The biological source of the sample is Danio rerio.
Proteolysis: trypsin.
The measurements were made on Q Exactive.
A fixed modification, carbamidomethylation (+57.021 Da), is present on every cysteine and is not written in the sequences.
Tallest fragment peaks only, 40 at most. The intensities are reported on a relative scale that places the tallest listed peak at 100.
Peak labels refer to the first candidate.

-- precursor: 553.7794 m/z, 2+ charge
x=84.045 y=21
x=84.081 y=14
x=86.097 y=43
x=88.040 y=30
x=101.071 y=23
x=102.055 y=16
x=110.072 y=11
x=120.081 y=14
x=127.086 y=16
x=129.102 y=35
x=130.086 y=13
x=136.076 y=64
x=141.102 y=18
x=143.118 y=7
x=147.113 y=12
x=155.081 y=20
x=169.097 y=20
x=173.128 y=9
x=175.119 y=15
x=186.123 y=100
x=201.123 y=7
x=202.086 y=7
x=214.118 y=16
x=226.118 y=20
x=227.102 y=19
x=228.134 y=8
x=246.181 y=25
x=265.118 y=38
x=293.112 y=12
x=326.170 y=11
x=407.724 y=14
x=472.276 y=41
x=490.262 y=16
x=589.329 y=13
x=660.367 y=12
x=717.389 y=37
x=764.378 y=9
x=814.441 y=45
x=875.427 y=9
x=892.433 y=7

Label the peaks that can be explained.
175.119 y1+ +R, 490.262 y4+ +EVS, 589.329 y5+ +V, 660.367 y6+ +A, 717.389 y7+ +G, 814.441 y8+ +P, 407.724 y8++, 293.112 b2+ +YE, 265.118 a2+, 226.118 internal PGA, 228.134 internal GAV, 84.045 imm(E-H2O), 102.055 imm(E), 136.076 imm(Y)

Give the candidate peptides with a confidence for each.
1. YEPGAVEVSR (99%)

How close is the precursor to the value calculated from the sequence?
Expected m/z 553.7775; deviation +3.5 ppm.

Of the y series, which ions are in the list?
y1, y4, y5, y6, y7 and y8.

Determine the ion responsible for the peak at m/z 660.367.
m/z 660.367 corresponds to y6+, i.e. the last 6 residues (AVEVSR), charge 1+.

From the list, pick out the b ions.
b2.